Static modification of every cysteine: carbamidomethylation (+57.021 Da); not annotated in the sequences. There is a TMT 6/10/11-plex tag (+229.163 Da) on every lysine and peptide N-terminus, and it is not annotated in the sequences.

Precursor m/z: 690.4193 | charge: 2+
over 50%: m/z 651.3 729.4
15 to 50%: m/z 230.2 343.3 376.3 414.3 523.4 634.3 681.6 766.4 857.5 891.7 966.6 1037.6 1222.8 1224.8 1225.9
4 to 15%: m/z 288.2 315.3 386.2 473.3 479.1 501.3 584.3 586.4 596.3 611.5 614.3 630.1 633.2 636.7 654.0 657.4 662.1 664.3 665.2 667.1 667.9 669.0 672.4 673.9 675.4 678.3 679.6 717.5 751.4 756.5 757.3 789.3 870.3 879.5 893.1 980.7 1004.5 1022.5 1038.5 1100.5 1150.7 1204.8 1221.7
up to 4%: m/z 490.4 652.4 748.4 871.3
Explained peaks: 376.3 (y1), 523.4 (y2), 651.3 (y3), 766.4 (y4), 879.5 (y5), 966.6 (y6), 1037.6 (y7), 343.3 (b1), 414.3 (b2), 501.3 (b3), 614.3 (b4), 729.4 (b5), 857.5 (b6), 1004.5 (b7), 634.3 (y3-17), 748.4 (y4-18), 596.3 (b4-18), 315.3 (a1), 386.2 (a2), 473.3 (a3), 586.4 (a4), 681.6 (parent-18^2), 652.4 (y3 iso1), 1038.5 (y7 iso1)
Best hit: LASLDQFK
Probability: 0.99
Precursor error: +1.1 ppm
Matched intensity: 58%
Backbone bonds with an ion: 7 of 7
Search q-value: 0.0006
Precursor neutral mass: 1378.824 Da

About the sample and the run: The sample was taken from Paratrimastix pyriformis. Protein cleavage by trypsin. MS/MS on Orbitrap Fusion, fragmentation by CID. Fragment tolerance: 0.5 m/z.